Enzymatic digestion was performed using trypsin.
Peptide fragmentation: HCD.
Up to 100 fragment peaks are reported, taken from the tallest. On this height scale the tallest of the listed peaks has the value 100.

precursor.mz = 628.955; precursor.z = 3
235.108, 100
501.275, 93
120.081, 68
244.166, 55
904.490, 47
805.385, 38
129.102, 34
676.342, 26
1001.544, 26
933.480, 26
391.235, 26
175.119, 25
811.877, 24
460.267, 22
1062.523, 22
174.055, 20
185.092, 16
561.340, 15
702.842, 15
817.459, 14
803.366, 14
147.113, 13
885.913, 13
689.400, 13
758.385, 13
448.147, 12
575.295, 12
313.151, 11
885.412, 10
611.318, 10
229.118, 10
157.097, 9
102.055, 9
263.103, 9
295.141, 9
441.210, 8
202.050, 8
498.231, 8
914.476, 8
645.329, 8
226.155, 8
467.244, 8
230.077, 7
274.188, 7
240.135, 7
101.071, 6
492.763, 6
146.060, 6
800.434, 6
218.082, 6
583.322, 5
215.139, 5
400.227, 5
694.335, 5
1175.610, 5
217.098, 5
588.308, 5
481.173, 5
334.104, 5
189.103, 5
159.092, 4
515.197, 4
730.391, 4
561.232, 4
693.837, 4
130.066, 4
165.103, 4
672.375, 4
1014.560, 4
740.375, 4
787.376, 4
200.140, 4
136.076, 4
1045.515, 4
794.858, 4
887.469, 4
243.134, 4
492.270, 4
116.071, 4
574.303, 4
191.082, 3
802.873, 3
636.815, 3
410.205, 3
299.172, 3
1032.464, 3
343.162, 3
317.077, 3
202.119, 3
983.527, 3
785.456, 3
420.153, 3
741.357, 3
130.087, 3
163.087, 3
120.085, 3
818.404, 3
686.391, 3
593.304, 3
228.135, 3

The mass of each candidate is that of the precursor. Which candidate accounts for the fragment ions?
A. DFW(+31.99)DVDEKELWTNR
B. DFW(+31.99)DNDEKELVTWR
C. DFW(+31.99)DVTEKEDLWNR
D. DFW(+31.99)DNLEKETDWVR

Selected: D, DFW(+31.99)DNLEKETDWVR. For the b and y ions, the match counts are 8 for A, 9 for B, 7 for C and 17 for D.

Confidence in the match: 90%
Peaks accounted for: a2 (235.108), Imm-F (120.081), y6 (805.385), y5 (676.342), y7 (933.480), y1 (175.119), y12++ (811.877), y3 (460.267), y8 (1062.523), y11++ (702.842), y12-NH3++ (803.366), y13++ iso1 (885.913), internal-W(+31.99)DN (448.147), y4 (575.295), y13++ (885.412), Imm-E (102.055), b2 (263.103), y10++ (645.329), y7++ (467.244), internal-DN (230.077), y2 (274.188), internal-LE-CO (215.139), y11-NH3++ (694.335), y9 (1175.610), y9++ (588.308), b3 (481.173), internal-W(+31.99)D (334.104), Imm-W (159.092), internal-W(+31.99)DNL (561.232), y11-H2O++ (693.837), y6-H2O (787.376), internal-NL-CO (200.140), internal-LE (243.134), y12-H2O++ (802.873), y10-NH3++ (636.815), internal-DNL (343.162), internal-NL (228.135)